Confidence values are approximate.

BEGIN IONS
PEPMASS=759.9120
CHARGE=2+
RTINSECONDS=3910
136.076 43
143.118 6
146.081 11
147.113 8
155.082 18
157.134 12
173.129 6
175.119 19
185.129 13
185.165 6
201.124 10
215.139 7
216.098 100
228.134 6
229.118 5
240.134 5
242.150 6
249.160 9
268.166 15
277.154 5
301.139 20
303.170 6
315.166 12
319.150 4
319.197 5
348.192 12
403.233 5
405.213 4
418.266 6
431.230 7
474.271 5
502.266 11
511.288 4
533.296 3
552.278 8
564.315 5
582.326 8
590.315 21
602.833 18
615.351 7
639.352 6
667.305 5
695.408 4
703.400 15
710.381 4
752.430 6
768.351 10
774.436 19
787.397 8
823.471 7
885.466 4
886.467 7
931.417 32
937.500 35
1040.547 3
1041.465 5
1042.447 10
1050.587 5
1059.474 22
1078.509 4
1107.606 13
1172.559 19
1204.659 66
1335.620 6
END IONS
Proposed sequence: TNVPGIYAIGDVTAK
Confidence in the match: 99%
Mods: none | Precursor error: +0.3 ppm | Intensity explained: 59% | Backbone bonds with an ion: 12 of 14 | Measured neutral mass: 1517.809 Da | Order not fixed by the main ion series: T1-N2, T13-A14
Annotated peaks:
mz,ion
136.076,imm(Y)
147.113,y1
155.082,int PG
201.124,y2-NH3
216.098,b2
242.150,int AIG
249.160,int IY-CO
268.166,int PGI
277.154,int IY
315.166,b3
319.197,y3
405.213,int GIYA
418.266,y4
431.230,int PGIY
502.266,int PGIYA
533.296,y5
564.315,b6-H2O
582.326,b6
590.315,y6
602.833,y12 2+
615.351,int PGIYAI
703.400,y7
774.436,y8
937.500,y9
1050.587,y10
1107.606,y11
1204.659,y12
Probable co-eluting peptide: ALYLQYTDETFR (2+), giving y1 175.119, b2 185.129, b3 348.192, y4 552.278, y5 667.305, y6 768.351, y7 931.417, y8 1059.474, y9 1172.559, y10 1335.620

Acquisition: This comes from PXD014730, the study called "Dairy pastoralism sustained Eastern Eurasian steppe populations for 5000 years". Ancient dental calculus from individuals at archaeological sites in the Eastern Eurasian steppe was analysed by shotgun proteomics to detect dietary milk proteins. The aim was to date the onset of ruminant and horse dairying across about 5000 years. Sample details: organism: Homo sapiens (ancient); material: dental calculus; extract: demineralized, SP3 protein extraction. The proteins were cleaved with trypsin. Instrument for these spectra: Q Exactive.